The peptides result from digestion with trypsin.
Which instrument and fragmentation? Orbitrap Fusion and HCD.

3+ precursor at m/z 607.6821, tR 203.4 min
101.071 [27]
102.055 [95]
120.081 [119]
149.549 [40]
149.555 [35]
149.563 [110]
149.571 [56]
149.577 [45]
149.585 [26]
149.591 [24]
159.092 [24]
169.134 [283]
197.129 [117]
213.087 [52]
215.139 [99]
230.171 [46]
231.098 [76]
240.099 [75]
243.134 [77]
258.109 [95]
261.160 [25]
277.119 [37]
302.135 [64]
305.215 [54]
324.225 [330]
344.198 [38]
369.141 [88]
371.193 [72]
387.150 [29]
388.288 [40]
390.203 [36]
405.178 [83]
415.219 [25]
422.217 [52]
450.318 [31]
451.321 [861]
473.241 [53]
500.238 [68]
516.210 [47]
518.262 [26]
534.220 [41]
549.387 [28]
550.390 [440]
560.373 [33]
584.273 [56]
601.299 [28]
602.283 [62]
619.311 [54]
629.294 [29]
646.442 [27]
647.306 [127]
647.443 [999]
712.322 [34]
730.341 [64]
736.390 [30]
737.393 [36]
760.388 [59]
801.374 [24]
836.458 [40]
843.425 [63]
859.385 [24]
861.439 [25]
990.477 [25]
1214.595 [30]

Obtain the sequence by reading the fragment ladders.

The precursor's neutral mass is 1820.024 Da, given m/z 607.6821 and charge 3+.

y series, C-terminal end first, starting from the mass of water plus a proton (19.018):
y1 451.321: +432.303 = K(+304.21)
y2 550.390: +99.069 = V
y3 647.443: +97.053 = P
Whole peptide (MH+) minus the last y ion: 1173.59 = a gap that this step does not resolve

We read the b series from the N-terminus, starting from a proton (1.007):
b2 243.134: +242.127 = a gap that could be E + L/I
b3 371.193: +128.059 = Q
b4 500.238: +129.045 = E
b5 647.306: +147.068 = F
b6 760.388: +113.082 = L/I
b7 861.439: +101.051 = T
b8 990.477: +129.038 = E

b 990.477 plus y 647.443 differs from the neutral mass plus two protons by 184.12 = a gap that could be A + L/I

So far the sequence reads (242.127 Da)QEFLTE(184.12 Da)PVK(+304.21), with masses in place of the unread parts. L stands for leucine or isoleucine, which have the same mass.

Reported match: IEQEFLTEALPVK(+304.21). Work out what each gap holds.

242.127 = IE (calculated 242.127)
184.12 = AL (calculated 184.121)
Its calculated mass is 1820.026 Da, and the precursor gives 1820.024.

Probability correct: 99%
Annotated peaks: y3 at 647.443, y1 at 451.321, y2 at 550.390, y3++ at 324.225, PV-CO internal at 169.134, b5 at 647.306, imm F at 120.081, PV internal at 197.129, a2 at 215.139, imm E at 102.055, EQ internal at 258.109, EQE-H2O internal at 369.141, QEF internal at 405.178, b2 at 243.134, TE internal at 231.098, EQ-H2O internal at 240.099, b3 at 371.193, b4 at 500.238, TEA internal at 302.135, b7-H2O at 843.425, b6 at 760.388, whole tag at 305.215, a5 at 619.311, TE-H2O internal at 213.087, EQEF internal at 534.220, EF internal at 277.119, EFL internal at 390.203, EQE internal at 387.150, b5-H2O at 629.294, imm Q at 101.071, QEFL internal at 518.262, FL internal at 261.160, LTEA internal at 415.219, b8 at 990.477, b7 at 861.439